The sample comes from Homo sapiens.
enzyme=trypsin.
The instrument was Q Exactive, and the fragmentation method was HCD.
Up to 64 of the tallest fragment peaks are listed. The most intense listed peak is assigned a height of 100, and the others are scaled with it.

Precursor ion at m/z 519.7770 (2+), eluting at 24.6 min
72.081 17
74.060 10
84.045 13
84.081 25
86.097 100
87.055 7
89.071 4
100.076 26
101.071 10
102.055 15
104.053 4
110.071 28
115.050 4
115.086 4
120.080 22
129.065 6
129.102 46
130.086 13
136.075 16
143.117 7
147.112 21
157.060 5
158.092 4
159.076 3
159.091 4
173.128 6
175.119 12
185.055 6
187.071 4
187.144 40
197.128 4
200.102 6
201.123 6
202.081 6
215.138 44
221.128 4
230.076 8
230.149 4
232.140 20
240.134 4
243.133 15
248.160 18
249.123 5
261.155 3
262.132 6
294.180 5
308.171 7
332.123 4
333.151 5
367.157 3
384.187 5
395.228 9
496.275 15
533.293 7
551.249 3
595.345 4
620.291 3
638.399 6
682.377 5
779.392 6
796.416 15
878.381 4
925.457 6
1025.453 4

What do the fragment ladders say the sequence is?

Converting the precursor at m/z 519.7770 (2+) to neutral mass gives 1037.539 Da.

y series, C-terminal residue first, counted from water plus a proton (19.018):
y1 147.112: +128.094 = K
y2 248.160: +101.048 = T
y3 395.228: +147.068 = F
y4 496.275: +101.047 = T
y5 595.345: +99.070 = V
y6 682.377: +87.032 = S
y7 796.416: +114.039 = N
y8 925.457: +129.041 = E
What remains between the final y ion and the whole peptide (MH+)? 113.09 = L/I

Peptide: LENSVTFTK | calculated mass: 1037.539 Da. The ladders do not distinguish L from I.

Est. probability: 99%
Marked peaks:
- 72.08: immonium V
- 74.06: immonium T
- 84.05: immonium E-H2O
- 84.08: immonium K-NH3
- 86.10: immonium L/I
- 87.06: immonium N
- 102.06: immonium E
- 120.08: immonium F
- 129.10: y1-H2O+
- 130.09: y1-NH3+
- 147.11: y1+
- 173.13: int VT-CO
- 201.12: int VT
- 202.08: int NS
- 215.14: a2+
- 221.13: int TF-CO
- 230.15: y2-H2O+
- 243.13: b2+
- 248.16: y2+
- 249.12: int TF
- 395.23: y3+
- 496.28: y4+
- 595.35: y5+
- 682.38: y6+
- 779.39: y7-NH3+
- 796.42: y7+
- 925.46: y8+